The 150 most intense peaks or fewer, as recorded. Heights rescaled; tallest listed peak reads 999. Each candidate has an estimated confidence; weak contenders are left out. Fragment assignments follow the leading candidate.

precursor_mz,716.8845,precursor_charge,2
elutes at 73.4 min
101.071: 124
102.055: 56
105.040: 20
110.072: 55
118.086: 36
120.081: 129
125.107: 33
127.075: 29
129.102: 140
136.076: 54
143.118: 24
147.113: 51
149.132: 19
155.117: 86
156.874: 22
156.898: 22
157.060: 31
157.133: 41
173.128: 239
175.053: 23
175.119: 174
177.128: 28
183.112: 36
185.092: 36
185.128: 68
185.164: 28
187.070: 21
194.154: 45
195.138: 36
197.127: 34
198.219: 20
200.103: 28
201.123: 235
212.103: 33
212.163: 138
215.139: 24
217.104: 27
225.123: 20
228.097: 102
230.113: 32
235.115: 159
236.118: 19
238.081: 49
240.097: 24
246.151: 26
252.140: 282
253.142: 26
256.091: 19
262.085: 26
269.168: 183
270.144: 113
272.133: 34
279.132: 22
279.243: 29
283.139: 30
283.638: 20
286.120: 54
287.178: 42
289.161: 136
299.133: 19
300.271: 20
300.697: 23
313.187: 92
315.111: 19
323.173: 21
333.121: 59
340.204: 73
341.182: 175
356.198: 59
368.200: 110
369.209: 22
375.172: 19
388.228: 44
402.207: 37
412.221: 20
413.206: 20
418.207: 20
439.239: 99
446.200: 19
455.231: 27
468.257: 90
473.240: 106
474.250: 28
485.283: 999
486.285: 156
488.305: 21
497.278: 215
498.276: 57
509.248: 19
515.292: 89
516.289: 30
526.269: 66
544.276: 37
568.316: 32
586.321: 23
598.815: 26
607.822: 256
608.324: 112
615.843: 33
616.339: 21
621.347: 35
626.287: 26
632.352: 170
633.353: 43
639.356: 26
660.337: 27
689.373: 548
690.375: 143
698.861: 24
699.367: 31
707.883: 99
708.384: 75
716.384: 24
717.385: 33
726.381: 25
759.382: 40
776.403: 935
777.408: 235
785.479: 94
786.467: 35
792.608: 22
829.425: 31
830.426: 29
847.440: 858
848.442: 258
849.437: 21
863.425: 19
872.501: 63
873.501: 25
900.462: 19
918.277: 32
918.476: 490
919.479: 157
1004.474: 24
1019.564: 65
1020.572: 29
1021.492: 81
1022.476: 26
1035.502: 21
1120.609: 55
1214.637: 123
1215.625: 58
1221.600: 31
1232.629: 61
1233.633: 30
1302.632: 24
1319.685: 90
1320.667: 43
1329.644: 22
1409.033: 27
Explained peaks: y1+ +R (175.119), y4+ +PNS (473.240), y11+ (1232.629), y12+ +S (1319.685), y12++ (660.337), b2+ +LS (201.123), b5+ +ARG (485.283), b6+ +F (632.352), b11++ (586.321), y4-H2O+ (455.231), y11-H2O+ (1214.637), y11-NH3+ (1215.625), y11-H2O++ (607.822), y12-NH3+ (1302.632), b2-H2O+ (183.112), b5-NH3+ (468.257), a2+ (173.128), p-H2O++ (707.883), int. PNS (299.133), int. TVPN (412.221), imm(Q) (101.071), imm(F) (120.081), b5+ 13C (486.285), y11-H2O++ 13C (608.324), b6+ 13C (633.353), p-H2O++ 13C (708.384), y11+ 13C (1233.633)
Interpretation: LSARGFQTVPNSR, 80%
Precursor neutral mass: 1431.754 Da

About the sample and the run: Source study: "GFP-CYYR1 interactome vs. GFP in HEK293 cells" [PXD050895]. The origin of the sample is Homo sapiens. Sample details: strain: HEK293; material: cell lysate; extract: GFP-Trap affinity pull-down. Protein cleavage by trypsin. Note that the data were acquired on Q Exactive HF-X with HCD fragmentation.